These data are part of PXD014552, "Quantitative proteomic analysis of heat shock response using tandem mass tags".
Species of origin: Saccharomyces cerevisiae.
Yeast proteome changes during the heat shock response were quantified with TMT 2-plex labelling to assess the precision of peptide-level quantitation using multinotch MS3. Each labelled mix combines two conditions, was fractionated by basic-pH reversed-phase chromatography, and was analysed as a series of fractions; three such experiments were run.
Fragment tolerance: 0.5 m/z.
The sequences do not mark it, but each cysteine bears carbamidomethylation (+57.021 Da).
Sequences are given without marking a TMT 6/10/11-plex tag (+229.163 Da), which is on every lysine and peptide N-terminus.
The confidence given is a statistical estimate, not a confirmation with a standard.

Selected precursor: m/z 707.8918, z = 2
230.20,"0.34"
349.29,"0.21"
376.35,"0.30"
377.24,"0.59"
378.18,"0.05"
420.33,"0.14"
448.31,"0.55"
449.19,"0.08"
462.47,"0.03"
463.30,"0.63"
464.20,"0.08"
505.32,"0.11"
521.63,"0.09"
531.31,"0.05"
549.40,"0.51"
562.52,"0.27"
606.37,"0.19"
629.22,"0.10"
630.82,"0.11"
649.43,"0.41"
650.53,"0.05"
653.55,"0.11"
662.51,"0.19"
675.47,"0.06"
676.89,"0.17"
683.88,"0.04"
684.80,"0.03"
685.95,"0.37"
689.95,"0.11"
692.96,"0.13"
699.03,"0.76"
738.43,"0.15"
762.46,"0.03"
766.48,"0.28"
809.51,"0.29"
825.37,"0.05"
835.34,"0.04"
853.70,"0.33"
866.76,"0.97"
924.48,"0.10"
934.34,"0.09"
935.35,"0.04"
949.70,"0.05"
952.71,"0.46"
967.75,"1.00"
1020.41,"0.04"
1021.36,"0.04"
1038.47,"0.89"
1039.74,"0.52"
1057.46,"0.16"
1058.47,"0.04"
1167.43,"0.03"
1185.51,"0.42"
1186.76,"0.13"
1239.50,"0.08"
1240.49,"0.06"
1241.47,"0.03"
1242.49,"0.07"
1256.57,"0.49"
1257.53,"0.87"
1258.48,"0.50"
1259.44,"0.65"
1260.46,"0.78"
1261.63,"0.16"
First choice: FATGCSVSK
Chance of being right: 99%
Mods: only the fixed ones
Molecular formula: C56[13C]8H105N13[15N]2O18S
Cleavages seen: 8 of 8
Source protein: Translation machinery-associated protein 22 (TMA22, P47089)
Protein's organism: Saccharomyces cerevisiae
Observed mass: 1413.769 Da
Fragment matches:
* 349.29 = a1
* 376.35 = y1
* 377.24 = b1
* 378.18 = b1 iso1
* 420.33 = a2
* 448.31 = b2
* 449.19 = b2 iso1
* 463.30 = y2
* 464.20 = y2 iso1
* 521.63 = a3
* 531.31 = b3-H2O
* 549.40 = b3
* 562.52 = y3
* 606.37 = b4
* 649.43 = y4
* 650.53 = y4 iso1
* 699.03 = precursor-H2O²⁺
* 738.43 = a5
* 766.48 = b5
* 809.51 = y5
* 835.34 = b6-H2O
* 853.70 = b6
* 866.76 = y6
* 924.48 = a7
* 934.34 = b7-H2O
* 935.35 = b7-H2O iso1
* 949.70 = y7-H2O
* 952.71 = b7
* 967.75 = y7
* 1038.47 = y8
* 1039.74 = b8